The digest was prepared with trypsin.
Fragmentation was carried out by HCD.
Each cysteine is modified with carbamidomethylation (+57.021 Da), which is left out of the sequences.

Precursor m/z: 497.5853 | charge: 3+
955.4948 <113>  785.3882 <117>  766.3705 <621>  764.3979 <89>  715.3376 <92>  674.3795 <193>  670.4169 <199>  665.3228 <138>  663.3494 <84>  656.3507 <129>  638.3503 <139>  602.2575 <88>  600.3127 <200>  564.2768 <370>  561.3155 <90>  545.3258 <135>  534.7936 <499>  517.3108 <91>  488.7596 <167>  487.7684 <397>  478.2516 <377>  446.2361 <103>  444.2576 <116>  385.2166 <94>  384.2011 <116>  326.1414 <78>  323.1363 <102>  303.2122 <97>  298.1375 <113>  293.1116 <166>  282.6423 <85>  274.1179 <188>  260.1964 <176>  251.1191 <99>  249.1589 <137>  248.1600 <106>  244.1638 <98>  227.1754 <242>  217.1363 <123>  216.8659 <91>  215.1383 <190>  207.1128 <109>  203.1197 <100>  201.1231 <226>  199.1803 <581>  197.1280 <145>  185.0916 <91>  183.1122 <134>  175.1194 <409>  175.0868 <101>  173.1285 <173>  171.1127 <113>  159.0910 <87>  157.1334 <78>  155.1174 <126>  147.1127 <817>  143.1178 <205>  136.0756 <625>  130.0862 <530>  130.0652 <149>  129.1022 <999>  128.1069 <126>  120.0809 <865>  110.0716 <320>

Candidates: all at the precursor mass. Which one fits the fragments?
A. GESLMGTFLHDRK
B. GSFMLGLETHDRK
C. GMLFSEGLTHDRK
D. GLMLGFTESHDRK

B. Matches among the b and y ions: 2 for A, 8 for B, 6 for C and 3 for D.

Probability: 99%
Annotation: immonium H 110.0716 | immonium F 120.0809 | y1-18 129.1022 | y1-17 130.0862 | y1 147.1127 | b3-18 274.1179 | y2 303.2122 | y8^2 478.2516 | y9^2 534.7936 | y10^2 600.3127 | y5 656.3507 | y6 785.3882 | y8 955.4948